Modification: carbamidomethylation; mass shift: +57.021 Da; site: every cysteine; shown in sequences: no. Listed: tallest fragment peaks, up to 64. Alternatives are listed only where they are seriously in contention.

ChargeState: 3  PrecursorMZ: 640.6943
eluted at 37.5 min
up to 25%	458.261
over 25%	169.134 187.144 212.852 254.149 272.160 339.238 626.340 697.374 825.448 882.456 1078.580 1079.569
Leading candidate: LGTIVTKEPVGQAGTGVHR - very likely
Calculated mass: 1919.0589 Da
Error: +1.2 ppm
Share of listed intensity explained: 69%
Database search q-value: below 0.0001
Observed mass: 1919.061 Da
Residues whose order the peaks leave open: L1-T3, I4-E8, P9-V10, G14-R19
Annotated peaks: 254.15 -> b3-H2O, 272.16 -> b3, 458.26 -> VTKE internal, 626.34 -> y6, 697.37 -> y7, 825.45 -> y8, 882.46 -> y9, 1078.58 -> y11

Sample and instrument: This one is from Microbacterium sp. Shotgun proteomics of the bacterium Microbacterium sp. Viu2A exposed to 10 µM uranyl nitrate versus an unexposed control. Cells were sampled 30 min, 4 h and 24 h after exposure, and proteins were identified against a database derived from the strain's complete genome. Sample details: strain: Viu2A. Digest: trypsin. Tandem mass spectra were obtained on Q Exactive HF.